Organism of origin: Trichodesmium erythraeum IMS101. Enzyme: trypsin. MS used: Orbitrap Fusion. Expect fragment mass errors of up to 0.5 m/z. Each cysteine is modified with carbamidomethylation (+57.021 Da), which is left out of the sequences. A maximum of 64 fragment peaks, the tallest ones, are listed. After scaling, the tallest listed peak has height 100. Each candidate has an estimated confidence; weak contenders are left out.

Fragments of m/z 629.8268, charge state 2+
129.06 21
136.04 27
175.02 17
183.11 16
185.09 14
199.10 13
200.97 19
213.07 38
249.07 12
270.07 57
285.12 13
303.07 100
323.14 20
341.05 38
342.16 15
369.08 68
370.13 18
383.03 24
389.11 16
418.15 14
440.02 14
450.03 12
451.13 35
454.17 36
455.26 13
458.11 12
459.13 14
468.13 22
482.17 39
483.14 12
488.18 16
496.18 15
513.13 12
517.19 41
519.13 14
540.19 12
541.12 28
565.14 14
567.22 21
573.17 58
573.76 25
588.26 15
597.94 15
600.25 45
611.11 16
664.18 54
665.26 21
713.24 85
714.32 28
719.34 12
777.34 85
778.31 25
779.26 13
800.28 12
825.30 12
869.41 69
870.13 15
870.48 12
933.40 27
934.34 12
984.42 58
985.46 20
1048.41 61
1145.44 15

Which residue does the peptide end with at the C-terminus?
Arginine (R).

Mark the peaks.
175.02,y(1)
183.11,a(2)
285.12,y(2)-H2O
303.07,y(2)
383.03,b(4)
389.11,y(6)++
418.15,y(3)
482.17,b(5)
483.14,b(5) iso1
517.19,y(4)
567.22,a(6)
573.17,y(10)++
664.18,y(5)
665.26,y(5) iso1
777.34,y(6)
778.31,y(6) iso1
933.40,y(8)
934.34,y(8) iso1
1048.41,y(9)
1145.44,y(10)

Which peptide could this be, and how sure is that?
LPDGVIM(ox)VDQR
Reliability: 99%

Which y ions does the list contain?
y1, y2, y3, y4, y5, y6, y8, y9 and y10.